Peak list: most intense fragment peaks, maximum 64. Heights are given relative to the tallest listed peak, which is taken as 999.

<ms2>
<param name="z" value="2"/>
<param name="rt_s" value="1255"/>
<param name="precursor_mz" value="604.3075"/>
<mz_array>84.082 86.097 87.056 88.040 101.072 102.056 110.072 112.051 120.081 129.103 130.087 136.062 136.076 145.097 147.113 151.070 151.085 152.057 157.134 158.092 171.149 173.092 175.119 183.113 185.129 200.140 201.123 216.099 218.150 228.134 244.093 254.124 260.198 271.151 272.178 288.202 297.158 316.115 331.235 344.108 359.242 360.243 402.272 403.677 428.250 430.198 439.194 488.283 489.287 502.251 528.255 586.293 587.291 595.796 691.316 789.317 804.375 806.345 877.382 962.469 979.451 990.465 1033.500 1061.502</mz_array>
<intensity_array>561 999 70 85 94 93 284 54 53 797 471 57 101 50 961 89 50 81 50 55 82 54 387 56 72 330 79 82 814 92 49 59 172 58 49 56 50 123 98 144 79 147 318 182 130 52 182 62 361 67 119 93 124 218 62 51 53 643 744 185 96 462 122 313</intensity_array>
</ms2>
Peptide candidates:
* NRQEYDALAK (secure, 99%)
Modifications: none
Chemical formula: C51H82N16O18
Mass error: +0.9 ppm
From protein: THO complex subunit 7 (THOC7, Q6I9Y2)
Protein positions: 115-124
Protein's organism: Homo sapiens
Neutral mass: 1206.600 Da
Residues the ladder does not order: N1-R2, Q3-E4
Matched peaks: immonium K-NH3 = 84.082, immonium L/I = 86.097, a1 = 87.056, immonium D = 88.040, immonium Q = 101.072, immonium E = 102.056, y1-H2O = 129.103, y1-NH3 = 130.087, immonium Y = 136.076, y1 = 147.113, int AL-CO = 157.134, int AL = 185.129, y2-H2O = 200.140, y2-NH3 = 201.123, y2 = 218.150, b2-NH3 = 254.124, b2 = 271.151, y3 = 331.235, y4 = 402.272, b6^2 = 403.677, b7^2 = 439.194, b4 = 528.255, prec-NH3^2 = 595.796, b5 = 691.316, b6-NH3 = 789.317, b6 = 806.345, b7 = 877.382, a8 = 962.469, b8 = 990.465, b9 = 1061.502

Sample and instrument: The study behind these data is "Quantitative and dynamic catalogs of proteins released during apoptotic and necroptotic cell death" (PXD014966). Sample source (organism): Homo sapiens. Sample details: time: 1 h; method: label-free. Digest: trypsin. The spectra were recorded with HCD fragmentation.